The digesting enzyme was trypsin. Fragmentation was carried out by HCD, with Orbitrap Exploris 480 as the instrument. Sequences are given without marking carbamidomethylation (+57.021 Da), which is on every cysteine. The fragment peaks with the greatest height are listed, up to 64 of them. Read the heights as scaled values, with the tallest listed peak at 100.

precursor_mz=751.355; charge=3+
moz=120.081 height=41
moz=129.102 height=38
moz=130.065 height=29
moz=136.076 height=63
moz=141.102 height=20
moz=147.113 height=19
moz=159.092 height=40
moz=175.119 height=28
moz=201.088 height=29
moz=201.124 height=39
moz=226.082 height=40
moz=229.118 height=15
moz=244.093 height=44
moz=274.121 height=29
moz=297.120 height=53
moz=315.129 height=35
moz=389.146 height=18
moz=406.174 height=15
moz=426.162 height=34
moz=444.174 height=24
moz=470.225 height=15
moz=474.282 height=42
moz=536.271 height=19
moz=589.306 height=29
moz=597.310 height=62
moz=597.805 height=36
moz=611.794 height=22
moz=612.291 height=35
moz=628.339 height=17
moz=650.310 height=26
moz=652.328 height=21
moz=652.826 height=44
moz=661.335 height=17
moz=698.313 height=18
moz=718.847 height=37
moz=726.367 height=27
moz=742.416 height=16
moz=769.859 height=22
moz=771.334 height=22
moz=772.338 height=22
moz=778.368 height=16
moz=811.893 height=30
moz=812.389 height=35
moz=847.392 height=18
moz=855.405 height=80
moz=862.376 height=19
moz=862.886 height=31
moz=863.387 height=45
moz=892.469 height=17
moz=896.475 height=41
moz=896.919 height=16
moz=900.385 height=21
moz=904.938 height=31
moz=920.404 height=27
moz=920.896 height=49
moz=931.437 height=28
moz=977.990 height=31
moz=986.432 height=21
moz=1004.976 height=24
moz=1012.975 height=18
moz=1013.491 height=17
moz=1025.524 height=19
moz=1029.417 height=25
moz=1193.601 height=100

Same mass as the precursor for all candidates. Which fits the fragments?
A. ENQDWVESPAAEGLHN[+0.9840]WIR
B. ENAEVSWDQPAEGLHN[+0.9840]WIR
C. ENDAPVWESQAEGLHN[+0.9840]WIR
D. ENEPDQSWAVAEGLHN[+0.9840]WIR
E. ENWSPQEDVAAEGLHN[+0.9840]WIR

Selected: B, ENAEVSWDQPAEGLHN[+0.9840]WIR. Matched b and y ion counts: 9 for A, 17 for B, 8 for C, 8 for D and 8 for E.

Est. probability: 99%
Fragment annotation: y10+ 1193.601, y14++ 855.405, y10++ 597.310, b3-H2O+ 297.120, b2+ 244.093, y11-NH3++ 652.826, y3+ 474.282, y7+ 896.475, b2-H2O+ 226.082, imm(W) 159.092, EV-CO internal 201.124, y12++ 718.847, b3+ 315.129, y13++ isotope 812.389, b4-H2O+ 426.162, y15++ 904.938, y13++ 811.893, y4+ 589.306, SW internal 274.121, AE internal 201.088, y1+ 175.119, y5+ 726.367, y17++ 1004.976, b4+ 444.174, y11-H2O++ 652.328, y8+ 1025.524, SWD internal 389.146, y11++ 661.335, EV internal 229.118